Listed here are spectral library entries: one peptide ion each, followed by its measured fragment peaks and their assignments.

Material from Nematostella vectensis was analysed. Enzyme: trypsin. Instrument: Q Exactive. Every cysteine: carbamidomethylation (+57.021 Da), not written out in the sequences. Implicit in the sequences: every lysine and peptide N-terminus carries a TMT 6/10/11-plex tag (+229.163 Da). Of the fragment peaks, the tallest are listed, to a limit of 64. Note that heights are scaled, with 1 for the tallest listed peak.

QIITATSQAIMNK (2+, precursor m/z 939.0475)
100.103 [0.03]; 110.071 [0.04]; 115.086 [0.02]; 120.080 [0.03]; 133.042 [0.02]; 140.047 [0.07]
158.135 [0.03]; 168.065 [0.04]; 175.118 [0.06]; 176.159 [0.16]; 188.159 [0.09]; 229.166 [0.02]
230.169 [1.00] = cleaved tag; 247.195 [0.05]; 313.243 [0.04]; 330.232 [0.20] = a1; 330.268 [0.02]; 358.227 [0.70] = b1
376.274 [0.25] = y1; 443.315 [0.14] = a2; 471.310 [0.53] = b2; 473.289 [0.04] = y2-NH3; 490.316 [0.24] = y2; 556.401 [0.04] = a3
584.394 [0.30] = b3; 621.356 [0.31] = y3; 641.415 [0.03]; 667.428 [0.03] = b4-H2O; 685.440 [0.17] = b4; 734.440 [0.13] = y4
738.467 [0.05] = b5-H2O; 756.476 [0.12] = b5; 805.474 [0.11] = y5; 831.361 [0.09]; 857.522 [0.08] = b6; 917.534 [0.04]
926.548 [0.02] = b7-H2O; 933.538 [0.06] = y6; 944.454 [0.03]; 945.563 [0.04]; 1020.568 [0.08] = y7; 1054.605 [0.03] = b8-H2O
1072.615 [0.03] = b8; 1104.595 [0.03] = y8-NH3; 1121.618 [0.07] = y8; 1143.648 [0.07] = b9; 1192.641 [0.08] = y9; 1256.734 [0.05] = b10
1276.671 [0.02] = y10-NH3; 1293.699 [0.08] = y10; 1294.698 [0.22]; 1381.842 [0.06]; 1388.776 [0.03] = y11-H2O; 1389.756 [0.02] = y11-NH3
1406.778 [0.06] = y11; 1407.779 [0.18]; 1502.829 [0.03] = y12-NH3; 1519.846 [0.02]; 1520.866 [0.07]; 1648.925 [0.04]
1702.943 [0.05]; 1719.971 [0.11]; 1720.959 [0.28]; 1860.081 [0.08]
Certainty: 0.99

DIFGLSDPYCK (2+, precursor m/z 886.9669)
100.103 [0.05]; 101.071 [0.04]; 110.071 [0.26]; 120.081 [0.08] = imm. F; 133.043 [0.05] = imm. C(cam); 136.075 [0.08] = imm. Y
140.047 [0.15]; 158.135 [0.06]; 168.065 [0.04]; 175.118 [0.09]; 176.159 [0.17]; 183.148 [0.04]
188.159 [0.14]; 229.166 [0.04]; 230.169 [1.00] = cleaved tag; 248.180 [0.07]; 266.077 [0.04]; 273.211 [0.09]
307.104 [0.04]; 313.205 [0.05]; 325.114 [0.04]; 345.196 [0.58] = b1; 362.204 [0.04]; 372.174 [0.04]
376.274 [0.37] = y1; 390.200 [0.09]; 400.275 [0.04]; 422.258 [0.05]; 430.285 [0.15] = a2; 447.311 [0.09]
458.279 [0.25] = b2; 530.348 [0.19]; 536.304 [0.15] = y2; 577.352 [0.06] = a3; 600.336 [0.05]; 605.347 [0.15] = b3
639.291 [0.09]; 643.432 [0.13]; 662.368 [0.19] = b4; 674.437 [0.08]; 699.369 [0.05] = y3; 728.392 [0.05]
747.455 [0.06] = a5; 758.456 [0.04]; 775.452 [0.11] = b5; 796.419 [0.81] = y4; 821.503 [0.06]; 846.976 [0.05]
854.446 [0.06]; 855.476 [0.41]; 862.482 [0.05] = b6; 911.447 [0.04] = y5; 913.472 [0.05]; 977.510 [0.32] = b7
998.479 [0.05] = y6; 1066.536 [0.10]; 1168.584 [0.04] = y8; 1169.583 [0.08]; 1316.651 [0.08]; 1429.733 [0.04]
1552.796 [0.05]; 1615.781 [0.07]; 1616.793 [0.20]; 1755.905 [0.05]
Certainty: 0.99